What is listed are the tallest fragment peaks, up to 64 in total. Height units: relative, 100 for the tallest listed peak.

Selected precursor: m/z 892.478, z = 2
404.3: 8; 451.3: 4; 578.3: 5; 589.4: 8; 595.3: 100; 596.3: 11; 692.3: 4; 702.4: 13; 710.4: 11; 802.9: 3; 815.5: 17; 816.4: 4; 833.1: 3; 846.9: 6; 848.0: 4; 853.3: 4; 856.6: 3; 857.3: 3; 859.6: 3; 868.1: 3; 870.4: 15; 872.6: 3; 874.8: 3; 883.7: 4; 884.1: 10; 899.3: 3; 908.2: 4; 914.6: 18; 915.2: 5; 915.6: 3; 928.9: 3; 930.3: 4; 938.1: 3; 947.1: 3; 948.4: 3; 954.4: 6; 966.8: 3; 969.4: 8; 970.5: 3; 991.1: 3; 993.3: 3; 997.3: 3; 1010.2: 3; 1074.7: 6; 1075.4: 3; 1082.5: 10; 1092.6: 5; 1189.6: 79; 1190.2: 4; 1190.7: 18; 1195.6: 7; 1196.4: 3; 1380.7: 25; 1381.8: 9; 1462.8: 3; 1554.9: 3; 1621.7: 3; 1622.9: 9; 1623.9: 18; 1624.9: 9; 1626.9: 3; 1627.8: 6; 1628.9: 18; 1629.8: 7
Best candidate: [+304.2071]-VGQLLVC[+57.0215]N[+0.9840]C[+57.0215]IFR (prob. 99%)
PTMs: a TMTpro tag on the N-terminus, carbamidomethylation on C7, deamidation on N8 and carbamidomethylation on C9
Theoretical neutral mass: 1782.9445 Da
Explained intensity: 64%
Precursor neutral mass: 1782.941 Da
Marked peaks:
404.3: 8 b1+; 451.3: 4 none; 578.3: 5 y4-NH3+; 589.4: 8 b3+; 595.3: 100 y4+; 596.3: 11 y4+ isotope; 692.3: 4 y5-H2O+; 702.4: 13 b4+; 710.4: 11 y5+; 802.9: 3 none; 815.5: 17 b5+; 816.4: 4 b5+ isotope; 833.1: 3 none; 846.9: 6 none; 848.0: 4 none; 853.3: 4 y6-NH3+; 856.6: 3 none; 857.3: 3 none; 859.6: 3 none; 868.1: 3 none; 870.4: 15 y6+; 872.6: 3 none; 874.8: 3 none; 883.7: 4 precursor-H2O++; 884.1: 10 none; 899.3: 3 none; 908.2: 4 none; 914.6: 18 b6+; 915.2: 5 none; 915.6: 3 none; 928.9: 3 none; 930.3: 4 none; 938.1: 3 none; 947.1: 3 none; 948.4: 3 none; 954.4: 6 none; 966.8: 3 none; 969.4: 8 y7+; 970.5: 3 y7+ isotope; 991.1: 3 none; 993.3: 3 none; 997.3: 3 none; 1010.2: 3 none; 1074.7: 6 b7+; 1075.4: 3 none; 1082.5: 10 y8+; 1092.6: 5 none; 1189.6: 79 b8+; 1190.2: 4 none; 1190.7: 18 none; 1195.6: 7 y9+; 1196.4: 3 none; 1380.7: 25 y11+; 1381.8: 9 y11+ isotope; 1462.8: 3 b10+; 1554.9: 3 none; 1621.7: 3 none; 1622.9: 9 none; 1623.9: 18 none; 1624.9: 9 none; 1626.9: 3 none; 1627.8: 6 none; 1628.9: 18 none; 1629.8: 7 none

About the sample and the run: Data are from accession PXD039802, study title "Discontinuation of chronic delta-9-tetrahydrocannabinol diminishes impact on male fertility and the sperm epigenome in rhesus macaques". The material is from Macaca mulatta. Recorded for this sample: run type: fraction series; material: seminal fluid; mixed conditions: pre-THC, moderate THC, heavy THC and post-discontinuation samples plus pooled reference. Enzymatic digestion was performed using trypsin. Spectrometer: Orbitrap Fusion. The fragment scans are low resolution (about ±0.5 m/z).